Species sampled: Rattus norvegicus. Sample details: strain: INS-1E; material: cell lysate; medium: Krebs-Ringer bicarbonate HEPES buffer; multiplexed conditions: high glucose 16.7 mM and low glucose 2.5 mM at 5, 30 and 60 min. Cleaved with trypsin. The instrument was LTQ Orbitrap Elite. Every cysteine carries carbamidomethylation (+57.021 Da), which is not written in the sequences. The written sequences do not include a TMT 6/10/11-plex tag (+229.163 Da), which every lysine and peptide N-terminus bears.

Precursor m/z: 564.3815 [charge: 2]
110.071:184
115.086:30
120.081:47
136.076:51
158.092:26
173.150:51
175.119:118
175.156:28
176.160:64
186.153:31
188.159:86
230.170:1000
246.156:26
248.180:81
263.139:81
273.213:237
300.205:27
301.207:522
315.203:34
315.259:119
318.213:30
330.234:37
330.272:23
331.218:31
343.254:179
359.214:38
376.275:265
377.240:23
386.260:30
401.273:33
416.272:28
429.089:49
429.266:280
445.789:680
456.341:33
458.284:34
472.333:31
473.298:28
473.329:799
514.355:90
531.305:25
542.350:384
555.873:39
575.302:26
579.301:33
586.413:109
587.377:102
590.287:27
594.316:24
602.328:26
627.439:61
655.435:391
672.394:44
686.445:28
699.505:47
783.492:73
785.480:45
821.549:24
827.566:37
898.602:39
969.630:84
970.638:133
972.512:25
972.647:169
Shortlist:
1) AALVAPK: 70%
Measured neutral mass: 1126.748 Da
Peak annotations:
230.170	cleaved tag
273.213	a1+
301.207	b1+
376.275	y1+
473.329	y2+
555.873	precursor-NH3++
627.439	a5+
655.435	b5+